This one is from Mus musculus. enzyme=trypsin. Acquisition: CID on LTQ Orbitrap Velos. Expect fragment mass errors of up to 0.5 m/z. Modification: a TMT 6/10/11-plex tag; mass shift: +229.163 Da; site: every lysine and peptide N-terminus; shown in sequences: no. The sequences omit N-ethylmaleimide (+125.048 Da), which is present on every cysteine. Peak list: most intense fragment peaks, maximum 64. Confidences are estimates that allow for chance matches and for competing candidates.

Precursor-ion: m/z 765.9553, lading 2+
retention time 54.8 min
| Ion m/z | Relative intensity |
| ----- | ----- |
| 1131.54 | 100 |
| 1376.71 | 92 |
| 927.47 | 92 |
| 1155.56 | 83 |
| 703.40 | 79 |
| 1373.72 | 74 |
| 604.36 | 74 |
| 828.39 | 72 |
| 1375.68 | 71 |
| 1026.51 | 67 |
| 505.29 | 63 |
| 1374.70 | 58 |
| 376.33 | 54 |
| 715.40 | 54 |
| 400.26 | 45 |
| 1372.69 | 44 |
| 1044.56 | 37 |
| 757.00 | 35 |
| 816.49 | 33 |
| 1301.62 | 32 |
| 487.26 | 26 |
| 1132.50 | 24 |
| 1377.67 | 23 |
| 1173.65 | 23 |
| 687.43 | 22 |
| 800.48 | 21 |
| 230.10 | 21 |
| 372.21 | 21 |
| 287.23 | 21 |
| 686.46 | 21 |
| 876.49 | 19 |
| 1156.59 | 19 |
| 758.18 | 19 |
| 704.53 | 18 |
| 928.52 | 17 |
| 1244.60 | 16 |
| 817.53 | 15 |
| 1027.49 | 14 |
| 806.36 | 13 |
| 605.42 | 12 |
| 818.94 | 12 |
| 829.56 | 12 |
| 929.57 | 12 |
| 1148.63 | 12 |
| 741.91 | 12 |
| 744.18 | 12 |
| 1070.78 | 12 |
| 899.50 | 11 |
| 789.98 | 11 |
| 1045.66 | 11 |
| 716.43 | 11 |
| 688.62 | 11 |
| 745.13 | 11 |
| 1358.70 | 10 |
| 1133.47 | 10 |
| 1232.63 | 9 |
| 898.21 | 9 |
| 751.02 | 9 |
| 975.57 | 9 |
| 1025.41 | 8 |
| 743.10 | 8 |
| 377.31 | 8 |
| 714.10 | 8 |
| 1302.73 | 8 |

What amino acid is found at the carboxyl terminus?
K = lysine.

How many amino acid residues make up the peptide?
9 residues.

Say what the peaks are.
y1 +K (376.33), y2 +E (505.29), y3 +V (604.36), y4 +V (703.40), y5 +I (816.49), y6 +C (1044.56), y7 +S (1131.54), y8 +I (1244.60), b1 +G (287.23), b2 +I (400.26), b3 +S (487.26), b4 +C (715.40), b5 +I (828.39), b6 +V (927.47), b7 +V (1026.51), b8 +E (1155.56), a2 (372.21), a6 (899.50), precursor-H2O++ (757.00), y1 iso1 (377.31), y3 iso1 (605.42), y4 iso1 (704.53), b4 iso1 (716.43), y5 iso1 (817.53), b5 iso1 (829.56), b6 iso1 (928.52), y6 iso1 (1045.66), y7 iso1 (1132.50), b8 iso1 (1156.59)

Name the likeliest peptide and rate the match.
GISCIVVEK
Certainty: 0.99

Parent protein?
Isobutyryl-CoA dehydrogenase, mitochondrial (Acad8, Q9D7B6), residues 212 to 220.

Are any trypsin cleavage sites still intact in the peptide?
Missed cleavages: none.